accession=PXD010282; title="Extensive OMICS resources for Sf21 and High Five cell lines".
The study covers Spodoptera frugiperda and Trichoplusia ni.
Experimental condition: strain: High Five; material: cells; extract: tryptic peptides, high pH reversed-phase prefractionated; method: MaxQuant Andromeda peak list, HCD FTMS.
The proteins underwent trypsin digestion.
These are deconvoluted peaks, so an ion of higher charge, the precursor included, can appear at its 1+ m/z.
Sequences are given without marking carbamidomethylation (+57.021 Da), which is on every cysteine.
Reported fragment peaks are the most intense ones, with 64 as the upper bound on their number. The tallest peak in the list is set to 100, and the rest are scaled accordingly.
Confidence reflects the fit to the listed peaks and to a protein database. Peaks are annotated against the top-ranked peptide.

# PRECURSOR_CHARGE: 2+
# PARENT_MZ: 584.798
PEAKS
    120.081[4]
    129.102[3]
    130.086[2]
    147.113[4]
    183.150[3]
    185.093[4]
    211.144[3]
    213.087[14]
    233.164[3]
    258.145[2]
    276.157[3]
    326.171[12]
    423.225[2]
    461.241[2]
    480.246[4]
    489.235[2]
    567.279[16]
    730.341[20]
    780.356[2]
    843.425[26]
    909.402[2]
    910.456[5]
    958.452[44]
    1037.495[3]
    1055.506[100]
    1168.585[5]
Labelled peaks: [(120.081, "F immonium"), (129.102, "y1-H2O"), (130.086, "y1-NH3"), (147.113, "y1"), (183.150, "a2"), (185.093, "internal-PD-CO"), (211.144, "b2"), (213.087, "internal-PD"), (258.145, "y2-H2O"), (276.157, "y2"), (326.171, "b3"), (423.225, "y3"), (480.246, "y4"), (489.235, "internal-PDLY"), (567.279, "y5"), (730.341, "y6"), (843.425, "y7"), (958.452, "y8"), (1037.495, "y9-H2O"), (1055.506, "y9"), (1168.585, "precursor")]
Candidate sequences: {"IPDLYSGFEK": "very strong, 99%"}
Modifications: none | Chemical formula: C55H81N11O17 | Monoisotopic mass: 1167.5812 Da | Matched intensity: 95% | Cleavages seen: 9 of 9 | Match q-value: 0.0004 | Protein's organism: Trichoplusia ni | Measured neutral mass: 1167.581 Da